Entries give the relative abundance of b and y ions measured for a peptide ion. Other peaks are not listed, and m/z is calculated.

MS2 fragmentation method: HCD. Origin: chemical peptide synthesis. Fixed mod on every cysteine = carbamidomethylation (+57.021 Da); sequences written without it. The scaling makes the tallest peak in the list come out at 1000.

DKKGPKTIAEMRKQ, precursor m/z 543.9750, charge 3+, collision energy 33
-----
peak 147.076 297 = y1+
peak 244.129 242 = b2+
peak 275.171 39 = y2+
peak 281.660 48 = y4++
peak 327.700 112 = b6++
peak 346.181 48 = y5++
peak 372.224 82 = b3+
peak 378.224 104 = b7++
peak 381.700 164 = y6++
peak 429.246 63 = b4+
peak 431.272 53 = y3+
peak 434.766 263 = b8++
peak 438.242 114 = y7++
peak 470.285 175 = b9++
peak 488.766 79 = y8++
peak 526.298 42 = b5+
peak 534.806 62 = b10++
peak 552.813 33 = y9++
peak 562.313 283 = y4+
peak 601.340 127 = y10++
peak 629.850 795 = y11++
peak 654.393 134 = b6+
peak 691.356 414 = y5+
peak 693.898 1000 = y12++
peak 742.424 94 = b13++
peak 755.441 58 = b7+
peak 762.393 776 = y6+
peak 875.477 188 = y7+
peak 976.524 124 = y8+
-----

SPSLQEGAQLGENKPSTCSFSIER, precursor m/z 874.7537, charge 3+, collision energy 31
-----
peak 175.119 122 = y1+
peak 185.092 223 = b2+
peak 272.124 176 = b3+
peak 304.162 36 = y2+
peak 385.208 68 = b4+
peak 504.278 51 = y4+
peak 513.267 81 = b5+
peak 592.274 56 = y10++
peak 642.309 34 = b6+
peak 651.346 16 = y5+
peak 656.322 51 = y11++
peak 699.331 15 = b7+
peak 713.343 21 = y12++
peak 738.378 59 = y6+
peak 768.886 24 = b15++
peak 770.368 36 = b8+
peak 806.375 98 = y14++
peak 862.917 96 = y15++
peak 862.926 96 = b17++
peak 898.409 119 = y7+
peak 898.427 119 = b9+
peak 926.947 41 = y16++
peak 962.465 46 = y17++
peak 990.976 222 = y18++
peak 999.456 78 = y8+
peak 1011.511 19 = b10+
peak 1055.497 198 = y19++
peak 1086.488 93 = y9+
peak 1103.508 18 = b21++
peak 1119.526 122 = y20++
peak 1176.068 61 = y21++
peak 1183.541 1000 = y10+
peak 1219.584 85 = y22++
peak 1311.618 72 = b13+
peak 1311.636 72 = y11+
peak 1425.679 56 = y12+
peak 1611.743 108 = y14+
peak 1724.827 36 = y15+
peak 1724.845 36 = b17+
-----

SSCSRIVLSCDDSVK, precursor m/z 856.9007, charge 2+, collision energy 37
-----
peak 147.113 950 = y1+
peak 246.181 311 = y2+
peak 333.213 332 = y3+
peak 448.240 375 = y4+
peak 578.235 299 = b5+
peak 691.319 136 = b6+
peak 790.388 680 = b7+
peak 810.330 308 = y7+
peak 903.472 1000 = b8+
peak 923.414 116 = y8+
peak 990.504 280 = b9+
peak 1022.482 110 = y9+
peak 1265.561 356 = b11+
peak 1380.588 565 = b12+
peak 1467.620 374 = b13+
-----

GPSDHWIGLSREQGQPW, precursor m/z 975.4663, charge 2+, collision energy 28
-----
peak 205.097 50 = y1+
peak 302.150 635 = y2+
peak 494.199 190 = b5+
peak 680.279 220 = b6+
peak 732.355 54 = b13++
peak 760.866 56 = b14++
peak 793.363 246 = b7+
peak 797.400 149 = y13++
peak 824.895 1000 = b15++
peak 850.384 58 = b8+
peak 900.432 41 = y7+
peak 946.956 84 = y16++
peak 963.468 101 = b9+
peak 987.464 108 = y8+
peak 1157.570 372 = y10+
peak 1270.654 266 = y11+
peak 1456.733 180 = y12+
peak 1463.703 66 = b13+
peak 1648.783 213 = b15+
-----